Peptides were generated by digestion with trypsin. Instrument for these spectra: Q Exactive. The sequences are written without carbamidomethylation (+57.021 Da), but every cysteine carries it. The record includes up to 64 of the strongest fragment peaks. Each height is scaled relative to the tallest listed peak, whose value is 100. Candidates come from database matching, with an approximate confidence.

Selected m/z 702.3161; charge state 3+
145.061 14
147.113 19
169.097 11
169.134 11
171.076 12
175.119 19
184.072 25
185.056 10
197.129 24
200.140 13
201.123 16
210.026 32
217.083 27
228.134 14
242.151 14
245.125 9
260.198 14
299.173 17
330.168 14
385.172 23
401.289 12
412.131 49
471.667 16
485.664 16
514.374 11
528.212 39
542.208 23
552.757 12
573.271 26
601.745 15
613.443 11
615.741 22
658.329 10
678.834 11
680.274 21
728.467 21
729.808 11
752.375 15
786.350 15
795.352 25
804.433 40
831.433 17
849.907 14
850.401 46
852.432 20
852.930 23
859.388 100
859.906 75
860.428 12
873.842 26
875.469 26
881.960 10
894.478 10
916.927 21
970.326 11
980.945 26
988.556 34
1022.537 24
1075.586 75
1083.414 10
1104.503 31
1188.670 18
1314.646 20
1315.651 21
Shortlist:
1. GSGADPNADFLFAGQMEVLK + a calcium ion in place of two protons (+37.947 Da) (site open) - 40%
Precursor neutral mass: 2103.926 Da
Fragment matches: 145.061: b2 | 147.113: y1 | 184.072: b3-H2O | 260.198: y2 | 804.433: y7 | 850.401: y15-H2O++ | 875.469: y8 | 970.326: b10 | 980.945: y18++ | 1022.537: y9 | 1083.414: b11